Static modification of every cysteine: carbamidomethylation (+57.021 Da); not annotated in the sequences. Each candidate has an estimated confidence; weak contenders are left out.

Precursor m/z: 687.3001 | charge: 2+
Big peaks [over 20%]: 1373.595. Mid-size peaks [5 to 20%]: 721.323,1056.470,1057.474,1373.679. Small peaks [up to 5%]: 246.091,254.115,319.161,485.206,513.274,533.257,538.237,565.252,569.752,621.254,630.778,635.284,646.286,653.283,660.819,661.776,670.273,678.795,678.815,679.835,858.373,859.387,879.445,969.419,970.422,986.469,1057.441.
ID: NMAAQHGMVDDGK
Posterior probability: 0.99
Mods: none
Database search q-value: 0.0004
Neutral mass: 1372.586 Da
Order not shown by the fragments: N1-M2, A4-Q5, G7-M8, V9-D10, D11-K13
Fragment assignments:
246.09  b2
319.16  y3
485.21  y9-NH3^2
533.26  y5
646.29  y6-H2O
653.28  b6
721.32  y7
858.37  y8
969.42  y9-NH3
970.42  y9-NH3 iso1
1057.47  y10
1373.60  precursor

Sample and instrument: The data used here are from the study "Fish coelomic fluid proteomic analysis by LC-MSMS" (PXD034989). Recorded for this sample: organism: Oncorhynchus mykiss. Digestion protease: trypsin. For these measurements the instrument was timsTOF Pro.